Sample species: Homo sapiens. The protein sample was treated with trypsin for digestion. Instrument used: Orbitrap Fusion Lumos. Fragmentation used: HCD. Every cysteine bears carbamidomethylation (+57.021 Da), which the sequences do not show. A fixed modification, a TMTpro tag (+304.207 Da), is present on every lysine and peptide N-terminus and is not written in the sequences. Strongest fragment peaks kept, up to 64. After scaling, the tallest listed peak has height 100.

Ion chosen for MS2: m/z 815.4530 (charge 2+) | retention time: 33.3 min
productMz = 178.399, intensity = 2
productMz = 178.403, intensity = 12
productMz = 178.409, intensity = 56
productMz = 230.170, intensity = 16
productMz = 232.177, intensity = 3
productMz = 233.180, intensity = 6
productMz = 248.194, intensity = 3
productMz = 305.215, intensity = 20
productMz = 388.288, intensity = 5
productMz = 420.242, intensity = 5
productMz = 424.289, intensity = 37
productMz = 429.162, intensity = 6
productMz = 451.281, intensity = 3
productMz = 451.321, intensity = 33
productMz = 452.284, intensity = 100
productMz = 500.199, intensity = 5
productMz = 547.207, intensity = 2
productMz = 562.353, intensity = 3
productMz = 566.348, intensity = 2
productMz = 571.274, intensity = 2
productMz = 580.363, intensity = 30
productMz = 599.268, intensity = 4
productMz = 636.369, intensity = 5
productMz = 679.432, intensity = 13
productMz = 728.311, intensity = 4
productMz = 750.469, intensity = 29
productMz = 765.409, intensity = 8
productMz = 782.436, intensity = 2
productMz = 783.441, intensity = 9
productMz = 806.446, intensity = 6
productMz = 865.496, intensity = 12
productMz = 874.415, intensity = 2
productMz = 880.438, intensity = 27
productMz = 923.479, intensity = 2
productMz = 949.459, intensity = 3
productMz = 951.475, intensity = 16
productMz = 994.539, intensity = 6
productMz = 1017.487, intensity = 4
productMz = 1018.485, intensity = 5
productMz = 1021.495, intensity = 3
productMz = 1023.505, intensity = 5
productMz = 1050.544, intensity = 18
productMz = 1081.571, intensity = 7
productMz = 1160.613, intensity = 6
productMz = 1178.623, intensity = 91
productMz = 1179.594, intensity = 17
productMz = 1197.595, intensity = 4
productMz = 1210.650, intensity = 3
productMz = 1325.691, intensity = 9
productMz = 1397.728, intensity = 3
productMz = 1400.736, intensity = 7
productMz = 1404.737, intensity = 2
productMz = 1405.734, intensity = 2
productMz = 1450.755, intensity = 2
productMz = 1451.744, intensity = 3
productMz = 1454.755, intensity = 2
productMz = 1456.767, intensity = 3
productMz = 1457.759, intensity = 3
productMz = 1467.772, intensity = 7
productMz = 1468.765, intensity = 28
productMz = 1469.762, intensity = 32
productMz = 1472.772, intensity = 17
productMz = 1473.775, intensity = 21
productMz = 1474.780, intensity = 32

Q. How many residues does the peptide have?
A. It contains 9 residues.

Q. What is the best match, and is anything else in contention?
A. FPSEDAVEK (99%)

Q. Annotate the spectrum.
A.
452.284 → b_1
1178.623 → y_8
424.289 → a_1
451.321 → y_1
580.363 → y_2
750.469 → y_4
880.438 → b_5
305.215 → cleaved tag
1050.544 → b_7
1179.594 → b_8
951.475 → b_6
679.432 → y_3
865.496 → y_5
765.409 → b_4
1081.571 → y_7
429.162 → internal-PSED
806.446 → prec-18^2
994.539 → y_6
1160.613 → y_8-18
500.199 → internal-PSEDA
636.369 → b_3
599.268 → internal-PSEDAV
562.353 → y_2-18
923.479 → a_6

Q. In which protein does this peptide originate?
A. E3 SUMO-protein ligase ZNF451 (ZNF451, Q9Y4E5), residues 480 to 488.

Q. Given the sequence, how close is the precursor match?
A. Theoretical m/z 815.4526; mass error +0.5 ppm.